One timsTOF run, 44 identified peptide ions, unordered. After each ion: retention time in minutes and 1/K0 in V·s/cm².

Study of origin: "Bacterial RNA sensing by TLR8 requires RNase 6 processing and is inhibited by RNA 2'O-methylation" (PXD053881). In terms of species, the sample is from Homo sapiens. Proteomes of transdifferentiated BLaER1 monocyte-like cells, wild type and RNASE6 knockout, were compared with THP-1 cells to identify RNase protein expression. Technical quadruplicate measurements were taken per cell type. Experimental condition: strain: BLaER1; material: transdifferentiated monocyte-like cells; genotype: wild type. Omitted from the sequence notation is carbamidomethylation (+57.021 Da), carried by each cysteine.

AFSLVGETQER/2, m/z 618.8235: 40.2 min, 1/K0 0.913
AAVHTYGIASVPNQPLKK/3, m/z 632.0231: 33.1 min, 1/K0 0.939
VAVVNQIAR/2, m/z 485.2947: 24.5 min, 1/K0 0.818
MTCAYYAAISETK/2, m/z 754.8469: 45.0 min, 1/K0 0.988
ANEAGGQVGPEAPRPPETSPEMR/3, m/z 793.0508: 33.5 min, 1/K0 0.937
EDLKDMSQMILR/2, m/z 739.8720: 68.5 min, 1/K0 1.029
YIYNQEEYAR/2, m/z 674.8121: 28.0 min, 1/K0 0.971
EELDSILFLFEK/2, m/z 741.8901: 92.3 min, 1/K0 0.982
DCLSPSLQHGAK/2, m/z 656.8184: 15.0 min, 1/K0 0.940
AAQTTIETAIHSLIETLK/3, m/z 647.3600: 91.2 min, 1/K0 0.884
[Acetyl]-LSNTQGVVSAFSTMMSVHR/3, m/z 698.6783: 84.9 min, 1/K0 0.944
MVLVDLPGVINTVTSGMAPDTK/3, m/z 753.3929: 91.6 min, 1/K0 0.891
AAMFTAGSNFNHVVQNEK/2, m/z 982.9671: 45.8 min, 1/K0 1.211
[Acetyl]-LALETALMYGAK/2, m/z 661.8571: 79.9 min, 1/K0 0.984
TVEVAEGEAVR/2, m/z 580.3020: 18.9 min, 1/K0 0.887
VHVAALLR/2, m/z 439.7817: 38.2 min, 1/K0 0.802
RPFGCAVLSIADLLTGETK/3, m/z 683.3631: 88.3 min, 1/K0 0.850
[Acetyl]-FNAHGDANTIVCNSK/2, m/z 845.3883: 33.9 min, 1/K0 1.075
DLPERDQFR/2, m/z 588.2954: 20.5 min, 1/K0 0.887
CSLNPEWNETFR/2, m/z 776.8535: 56.7 min, 1/K0 1.007
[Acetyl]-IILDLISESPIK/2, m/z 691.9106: 94.9 min, 1/K0 0.975
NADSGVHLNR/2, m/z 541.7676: 7.6 min, 1/K0 0.868
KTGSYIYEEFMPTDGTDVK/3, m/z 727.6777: 66.7 min, 1/K0 0.875
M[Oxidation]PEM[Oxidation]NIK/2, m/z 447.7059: 27.3 min, 1/K0 0.758
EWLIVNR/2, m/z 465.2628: 51.3 min, 1/K0 0.808
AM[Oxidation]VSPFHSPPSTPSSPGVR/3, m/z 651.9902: 35.0 min, 1/K0 0.859
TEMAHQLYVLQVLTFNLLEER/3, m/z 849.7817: 94.9 min, 1/K0 0.948
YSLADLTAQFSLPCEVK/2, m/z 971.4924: 87.5 min, 1/K0 1.143
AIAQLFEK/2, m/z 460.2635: 45.2 min, 1/K0 0.798
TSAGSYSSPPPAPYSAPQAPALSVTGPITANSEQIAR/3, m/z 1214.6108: 74.9 min, 1/K0 1.110
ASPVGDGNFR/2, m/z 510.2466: 17.2 min, 1/K0 0.819
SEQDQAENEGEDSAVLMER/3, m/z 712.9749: 40.0 min, 1/K0 0.935
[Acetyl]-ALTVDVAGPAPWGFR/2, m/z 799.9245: 89.7 min, 1/K0 1.056
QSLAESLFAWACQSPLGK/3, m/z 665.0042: 91.5 min, 1/K0 0.907
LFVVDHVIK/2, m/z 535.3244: 47.8 min, 1/K0 0.894
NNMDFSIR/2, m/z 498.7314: 37.7 min, 1/K0 0.822
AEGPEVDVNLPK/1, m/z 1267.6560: 45.7 min, 1/K0 1.543
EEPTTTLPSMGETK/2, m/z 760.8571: 38.5 min, 1/K0 1.012
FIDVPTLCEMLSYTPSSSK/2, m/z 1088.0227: 89.0 min, 1/K0 1.189
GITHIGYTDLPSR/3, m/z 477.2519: 38.7 min, 1/K0 0.773
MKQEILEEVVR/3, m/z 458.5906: 43.6 min, 1/K0 0.793
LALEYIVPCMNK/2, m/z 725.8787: 74.8 min, 1/K0 0.997
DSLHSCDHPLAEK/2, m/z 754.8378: 26.3 min, 1/K0 1.005
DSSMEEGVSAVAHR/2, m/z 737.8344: 28.9 min, 1/K0 1.021